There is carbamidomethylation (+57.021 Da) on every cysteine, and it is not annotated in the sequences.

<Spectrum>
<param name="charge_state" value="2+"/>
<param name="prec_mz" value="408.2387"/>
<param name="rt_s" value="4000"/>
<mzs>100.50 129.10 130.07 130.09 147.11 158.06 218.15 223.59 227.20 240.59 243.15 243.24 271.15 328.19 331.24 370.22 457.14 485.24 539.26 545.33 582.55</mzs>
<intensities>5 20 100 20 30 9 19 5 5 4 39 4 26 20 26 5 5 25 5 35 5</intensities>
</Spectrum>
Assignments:
ion	m/z
y1	147.11
y2	218.15
y3	331.24
y5	545.33
b1	158.06
b2	271.15
b3	370.22
b4	485.24
y1-H2O	129.10
y1-NH3	130.09
a1	130.07
a2	243.15
LVD internal	328.19
Best match: [Delta:H(2)C(2)]-MLVDLAK
Confidence: 0.85
Calculated monoisotopic mass: 814.4623 Da
Matched intensity: 91%
Bonds covered: 6 of 6
Source protein: Glucose-6-phosphate isomerase (GPI, P06744)
Taxon: Homo sapiens
Neutral mass: 814.463 Da
Order not fixed by the main ion series: none

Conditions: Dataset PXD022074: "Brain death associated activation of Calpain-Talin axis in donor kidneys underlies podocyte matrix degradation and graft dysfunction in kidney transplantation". The sample was prepared from Homo sapiens. Experimental condition: run type: fraction series; material: kidney cortex biopsy, pooled; fraction: gel slice 12. The peptides come from proteins digested with trypsin. Acquired on Q Exactive HF.